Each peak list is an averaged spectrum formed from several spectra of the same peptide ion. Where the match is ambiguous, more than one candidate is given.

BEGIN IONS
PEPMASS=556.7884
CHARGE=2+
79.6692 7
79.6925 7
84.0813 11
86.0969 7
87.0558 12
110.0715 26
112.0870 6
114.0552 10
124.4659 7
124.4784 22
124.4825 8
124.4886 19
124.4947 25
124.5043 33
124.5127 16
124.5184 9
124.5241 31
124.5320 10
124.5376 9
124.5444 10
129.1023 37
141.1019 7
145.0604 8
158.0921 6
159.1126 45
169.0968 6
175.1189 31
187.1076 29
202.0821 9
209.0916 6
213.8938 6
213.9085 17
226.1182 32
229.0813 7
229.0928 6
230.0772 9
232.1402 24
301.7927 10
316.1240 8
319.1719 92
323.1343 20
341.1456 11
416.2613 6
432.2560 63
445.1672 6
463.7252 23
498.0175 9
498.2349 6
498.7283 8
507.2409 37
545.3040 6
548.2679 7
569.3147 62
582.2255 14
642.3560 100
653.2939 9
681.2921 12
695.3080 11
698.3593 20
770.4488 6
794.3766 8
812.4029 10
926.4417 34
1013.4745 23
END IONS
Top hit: (+42.01)-ADNKPELQR - 99%
Calculated mass: 1111.5622 Da; Share of listed intensity explained: 18%; Bonds covered: 7 of 8; From protein: Threonine/serine transporter ThrP (thrP, P27837); Taxon: Escherichia coli; Order taken from the database: L7-Q8
What each peak is: y1 (175.1189) | y3 (416.2613) | y4 (545.3040) | y5 (642.3560) | y6 (770.4488) | b1 (114.0552) | b2 (229.0813) | y1-NH3 (158.0921) | immonium K-NH3 (84.0813) | immonium L/I (86.0969) | immonium N (87.0558) | immonium R-NH3 (112.0870)

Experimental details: Species of origin: Escherichia coli. Tandem mass spectra were obtained by HCD.